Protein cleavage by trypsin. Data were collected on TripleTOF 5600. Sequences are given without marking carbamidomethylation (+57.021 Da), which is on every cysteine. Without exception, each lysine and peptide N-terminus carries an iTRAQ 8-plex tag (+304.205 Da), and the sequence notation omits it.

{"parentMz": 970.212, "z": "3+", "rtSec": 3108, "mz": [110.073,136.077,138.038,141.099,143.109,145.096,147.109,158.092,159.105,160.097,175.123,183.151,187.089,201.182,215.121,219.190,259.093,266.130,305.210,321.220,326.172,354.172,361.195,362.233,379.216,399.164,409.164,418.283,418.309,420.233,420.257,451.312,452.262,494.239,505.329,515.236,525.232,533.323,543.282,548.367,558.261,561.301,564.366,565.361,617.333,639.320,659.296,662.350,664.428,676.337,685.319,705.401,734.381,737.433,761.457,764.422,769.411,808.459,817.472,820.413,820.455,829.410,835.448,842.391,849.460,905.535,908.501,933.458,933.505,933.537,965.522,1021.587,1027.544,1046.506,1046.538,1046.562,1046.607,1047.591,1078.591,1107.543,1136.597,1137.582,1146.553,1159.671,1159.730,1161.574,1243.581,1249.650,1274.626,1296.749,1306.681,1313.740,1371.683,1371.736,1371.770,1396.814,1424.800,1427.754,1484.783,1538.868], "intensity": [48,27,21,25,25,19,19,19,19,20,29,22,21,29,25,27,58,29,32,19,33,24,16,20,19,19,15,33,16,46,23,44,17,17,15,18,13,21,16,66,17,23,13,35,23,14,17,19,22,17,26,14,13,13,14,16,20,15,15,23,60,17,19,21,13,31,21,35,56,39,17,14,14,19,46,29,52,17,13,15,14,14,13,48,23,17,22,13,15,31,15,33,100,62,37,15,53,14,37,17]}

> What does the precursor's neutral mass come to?
It is 2907.614 Da, since (m/z − 1.00728) × 3 gives that value.

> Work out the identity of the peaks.
110.073 = immonium H, 158.092 = y1-NH3, 305.210 = intact tag, 326.172 = PID internal, 420.233 = b1, 505.329 = a2, 533.323 = b2, 543.282 = y5-H2O, 561.301 = y5, 659.296 = y6-NH3, 676.337 = y6, 734.381 = y14-NH3 2+, 933.458 = y9, 933.505 = b6, 1046.538 = y10, 1046.607 = b7, 1159.671 = b8, 1161.574 = y11, 1296.749 = b9, 1371.736 = y13, 1396.814 = a10, 1424.800 = b10, 1484.783 = y14

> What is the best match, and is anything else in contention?
  DLETGLLLHQLPIDIGTVDEVSAR	99%

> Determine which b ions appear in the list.
b1, b2, b6, b7, b8, b9 and b10.

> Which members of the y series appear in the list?
y5, y6, y9, y10, y11, y13 and y14.

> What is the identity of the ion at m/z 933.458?
Peak at m/z 933.458, assigned y9: the last 9 residues (GTVDEVSAR), charge 1+.

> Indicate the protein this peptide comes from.
Prolyl endopeptidase (Ahy_A07g034786, A0A445CCQ1), residues 539 to 562 (shared; other genes: 1).